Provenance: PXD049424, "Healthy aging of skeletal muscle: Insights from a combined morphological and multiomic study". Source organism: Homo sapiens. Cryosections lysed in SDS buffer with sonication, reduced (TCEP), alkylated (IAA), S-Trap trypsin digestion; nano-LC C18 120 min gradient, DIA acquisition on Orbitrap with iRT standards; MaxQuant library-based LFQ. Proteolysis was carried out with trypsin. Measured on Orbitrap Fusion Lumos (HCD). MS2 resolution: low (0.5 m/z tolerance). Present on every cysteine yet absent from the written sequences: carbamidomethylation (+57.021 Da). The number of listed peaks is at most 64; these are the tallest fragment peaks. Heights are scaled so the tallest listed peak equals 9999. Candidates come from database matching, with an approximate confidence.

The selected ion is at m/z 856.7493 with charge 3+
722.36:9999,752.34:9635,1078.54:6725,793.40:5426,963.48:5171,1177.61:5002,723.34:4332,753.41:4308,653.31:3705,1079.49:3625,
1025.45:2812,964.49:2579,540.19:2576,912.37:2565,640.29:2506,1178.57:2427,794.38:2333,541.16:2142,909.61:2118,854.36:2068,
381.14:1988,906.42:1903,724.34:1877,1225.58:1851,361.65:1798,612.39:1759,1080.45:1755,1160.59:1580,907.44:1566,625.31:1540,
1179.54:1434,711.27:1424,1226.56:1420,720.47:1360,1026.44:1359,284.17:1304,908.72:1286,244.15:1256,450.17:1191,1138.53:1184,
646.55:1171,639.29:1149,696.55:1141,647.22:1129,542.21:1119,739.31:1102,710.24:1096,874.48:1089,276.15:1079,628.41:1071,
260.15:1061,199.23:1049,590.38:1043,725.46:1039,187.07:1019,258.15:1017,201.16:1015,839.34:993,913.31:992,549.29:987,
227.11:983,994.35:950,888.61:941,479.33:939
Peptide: LCHELVPGPECVVDGLAPGETYR - firm
Molecular formula: C111H174N30O36S2
Calculated monoisotopic mass: 2567.2148 Da
Mass error: +4.4 ppm
Matched intensity: 54%
Cleavages seen: 10 of 22
From protein: Obscurin (OBSCN, Q5VST9)
Residues: 4571-4593
Residues the ladder does not order: L1-E4, P7-C11, G15-L16, G19-R23
Marked peaks:
  361.65 y6(2+)
  540.19 b4
  625.31 y5
  639.29 y12(2+)
  653.31 b5
  696.55 b12(2+)
  722.36 y6
  723.34 y6+i
  752.34 b6
  753.41 b6+i
  793.40 y7
  794.38 y7+i
  888.61 b16(2+)
  906.42 y8 or b8
  963.48 y9
  964.49 y9+i
  1078.54 y10
  1160.59 y11-17
  1177.61 y11
  1178.57 y11+i